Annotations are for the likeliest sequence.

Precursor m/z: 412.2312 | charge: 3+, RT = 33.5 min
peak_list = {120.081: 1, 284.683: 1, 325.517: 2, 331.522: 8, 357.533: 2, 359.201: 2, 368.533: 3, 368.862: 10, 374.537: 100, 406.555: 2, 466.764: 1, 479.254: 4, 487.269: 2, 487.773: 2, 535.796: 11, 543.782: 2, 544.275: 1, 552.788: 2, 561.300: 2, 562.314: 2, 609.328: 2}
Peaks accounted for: 535.80 y8-NH3²⁺; 479.25 b7-NH3²⁺; 543.78 b8-NH3²⁺; 487.77 b7²⁺; 406.56 p-NH3³⁺; 487.27 y7-NH3²⁺; 120.08 immonium F
Assignment: FPRFRNREL
Confidence in the match: 60%
Also possible: something else, probability 40%

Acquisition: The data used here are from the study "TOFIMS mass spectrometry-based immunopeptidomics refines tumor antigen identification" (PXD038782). Organism of origin: Homo sapiens. HLA class I and II immunoaffinity purification (W6/32, Tü39, L243); peptides analysed in technical replicates on nanoElute-timsTOF Pro in PASEF mode with CID, or on Ultimate 3000-Orbitrap Fusion Lumos with CID/HCD, 90 min gradient. Digestion protocol: none (no protease). Ions fragmented via CID.